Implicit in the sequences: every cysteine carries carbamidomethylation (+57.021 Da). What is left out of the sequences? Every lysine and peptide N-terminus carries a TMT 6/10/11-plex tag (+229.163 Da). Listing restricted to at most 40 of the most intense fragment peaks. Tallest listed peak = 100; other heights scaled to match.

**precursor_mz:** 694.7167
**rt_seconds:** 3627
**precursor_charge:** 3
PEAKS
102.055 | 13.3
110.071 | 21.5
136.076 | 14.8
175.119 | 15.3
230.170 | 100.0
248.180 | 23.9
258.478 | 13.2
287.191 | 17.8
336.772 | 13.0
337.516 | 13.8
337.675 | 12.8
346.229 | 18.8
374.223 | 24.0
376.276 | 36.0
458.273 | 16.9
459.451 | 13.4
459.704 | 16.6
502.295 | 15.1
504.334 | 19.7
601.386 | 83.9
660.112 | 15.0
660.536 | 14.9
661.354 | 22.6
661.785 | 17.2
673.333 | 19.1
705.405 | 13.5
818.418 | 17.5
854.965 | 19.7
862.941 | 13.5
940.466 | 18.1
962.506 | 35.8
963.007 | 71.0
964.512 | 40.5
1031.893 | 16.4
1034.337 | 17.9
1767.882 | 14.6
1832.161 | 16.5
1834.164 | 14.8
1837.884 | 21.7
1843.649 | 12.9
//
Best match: GSP(+15.99)GEAGRPGEAGLPGAK
Confidence: tentative
Other candidates: n/a
Annotated peaks: 102.06: immonium E | 230.17: tag ion | 287.19: b1 | 346.23: a2 | 374.22: b2 | 376.28: y1 | 504.33: y3 | 601.39: y4 | 673.33: b5 | 705.41: y13 2+ | 818.42: b16 2+ | 854.97: y16 2+ | 940.47: b8-NH3

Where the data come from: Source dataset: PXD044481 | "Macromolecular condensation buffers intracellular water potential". The sample analysed here came from Mus musculus. Sample details: material: primary lung fibroblasts; tmt channels: control, hypoosmotic, hyperosmotic, low temperature, high temperature (duplicates) mixed in one run. Protein cleavage by trypsin. Measured on Q Exactive (HCD).